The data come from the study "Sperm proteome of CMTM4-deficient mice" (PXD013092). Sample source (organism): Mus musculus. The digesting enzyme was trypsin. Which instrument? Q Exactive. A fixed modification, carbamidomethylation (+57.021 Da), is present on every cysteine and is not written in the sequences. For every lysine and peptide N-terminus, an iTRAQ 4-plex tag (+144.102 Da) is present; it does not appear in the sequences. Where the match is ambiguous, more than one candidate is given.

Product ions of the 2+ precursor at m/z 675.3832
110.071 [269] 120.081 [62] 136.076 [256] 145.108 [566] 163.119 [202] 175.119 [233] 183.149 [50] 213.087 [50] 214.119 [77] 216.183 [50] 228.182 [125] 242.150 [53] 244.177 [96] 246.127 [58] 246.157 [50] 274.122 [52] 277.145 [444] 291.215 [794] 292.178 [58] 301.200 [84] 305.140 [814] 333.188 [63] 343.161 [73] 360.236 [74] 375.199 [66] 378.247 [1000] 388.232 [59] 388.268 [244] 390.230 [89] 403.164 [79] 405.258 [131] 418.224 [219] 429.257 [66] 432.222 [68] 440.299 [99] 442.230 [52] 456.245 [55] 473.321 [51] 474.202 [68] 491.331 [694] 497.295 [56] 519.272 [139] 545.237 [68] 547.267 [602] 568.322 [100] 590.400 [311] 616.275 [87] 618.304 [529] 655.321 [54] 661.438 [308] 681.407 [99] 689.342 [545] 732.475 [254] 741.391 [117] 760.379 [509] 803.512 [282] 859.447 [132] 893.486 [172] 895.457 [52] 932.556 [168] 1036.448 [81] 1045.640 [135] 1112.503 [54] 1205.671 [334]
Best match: CLEAAAVLSK
P(correct): 0.90
Competing matches: none found
Monoisotopic mass: 1348.7628 Da | Precursor error: -8.1 ppm | Bonds covered: 9 of 9 | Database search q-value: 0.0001 | Source protein: Pyruvate dehydrogenase E1 component subunit beta, mitochondrial (Pdhb, Q9D051) | Position in protein: 249-258 | Precursor neutral mass: 1348.752 Da
Labelled peaks:
  145.108 tag ion
  214.119 int. AAA
  242.150 int. AAV
  277.145 a1
  291.215 y1
  305.140 b1
  343.161 int. EAAA
  360.236 y2-H2O
  378.247 y2
  390.230 a2
  418.224 b2
  473.321 y3-H2O
  491.331 y3
  519.272 a3
  547.267 b3
  590.400 y4
  618.304 b4
  661.438 y5
  689.342 b5
  732.475 y6
  760.379 b6
  803.512 y7
  859.447 b7
  932.556 y8
  1045.640 y9